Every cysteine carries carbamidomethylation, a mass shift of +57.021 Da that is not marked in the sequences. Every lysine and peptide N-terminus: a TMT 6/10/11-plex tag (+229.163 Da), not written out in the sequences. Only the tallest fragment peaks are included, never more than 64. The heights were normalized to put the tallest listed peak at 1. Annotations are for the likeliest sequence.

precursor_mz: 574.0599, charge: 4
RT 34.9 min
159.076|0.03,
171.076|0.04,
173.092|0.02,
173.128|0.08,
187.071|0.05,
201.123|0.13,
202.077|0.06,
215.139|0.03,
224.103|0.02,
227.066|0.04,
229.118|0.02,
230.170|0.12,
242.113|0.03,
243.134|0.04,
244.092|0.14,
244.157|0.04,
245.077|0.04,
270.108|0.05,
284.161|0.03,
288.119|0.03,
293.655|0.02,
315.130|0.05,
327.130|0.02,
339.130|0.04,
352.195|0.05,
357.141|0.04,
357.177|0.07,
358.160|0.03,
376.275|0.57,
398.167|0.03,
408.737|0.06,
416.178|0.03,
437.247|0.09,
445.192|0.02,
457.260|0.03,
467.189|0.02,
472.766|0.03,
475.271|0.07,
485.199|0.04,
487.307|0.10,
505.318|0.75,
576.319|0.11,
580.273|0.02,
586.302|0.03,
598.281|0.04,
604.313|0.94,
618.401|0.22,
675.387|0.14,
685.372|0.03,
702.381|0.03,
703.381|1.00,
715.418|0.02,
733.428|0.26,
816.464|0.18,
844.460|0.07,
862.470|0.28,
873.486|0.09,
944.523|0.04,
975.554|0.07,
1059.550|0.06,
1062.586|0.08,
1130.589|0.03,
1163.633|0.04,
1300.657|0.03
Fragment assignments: y1 (376.275); y2 (505.318); y3 (618.401); y4 (733.428); y5 (862.470); y6 (975.554); y7 (1062.586); y8 (1163.633); b3 (475.271); b4 (604.313); b5 (703.381); b6 (816.464); b7 (873.486); b8 (944.523); b9 (1059.550); b10 (1130.589); y2-H2O (487.307); y2-H2O^2 (244.157); y4-H2O (715.418); y5-H2O (844.460); b3-H2O (457.260); b4-H2O (586.302); b5-H2O (685.372); b12-H2O (1300.657); a4 (576.319); a5 (675.387); internal-AD-CO (159.076); internal-AT (173.092); internal-SI-CO (173.128); internal-AD (187.071); internal-SI (201.123); internal-IE-CO (215.139); internal-ED-H2O (227.066); internal-EV (229.118); internal-IE (243.134); internal-GAD (244.092); internal-ED (245.077); internal-DAT-H2O (270.108); internal-DAT (288.119); internal-GADA (315.130); internal-IGAD (357.177); internal-IED (358.160); internal-SIED (445.192); tag ion (230.170)
Leading candidate: TGSEVIGADATSIEDLEK
Est. probability: 0.99
Modifications: only the fixed ones | Formula: C92[13C]8H167N21[15N]2O37 | Monoisotopic mass: 2292.2102 Da | Precursor mass error: +0.1 ppm | Backbone bonds with an ion: 15 of 17 | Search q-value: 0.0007 | Observed mass: 2292.210 Da

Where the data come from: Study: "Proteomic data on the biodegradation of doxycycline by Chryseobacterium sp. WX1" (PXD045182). The sample under study is from Chryseobacterium sp. P567. Recorded for this sample: strain: WX1; material: cells; time: 24 h; medium: doxycycline degradation medium. Protease: trypsin. Fragmentation: HCD; instrument: Orbitrap Exploris 480.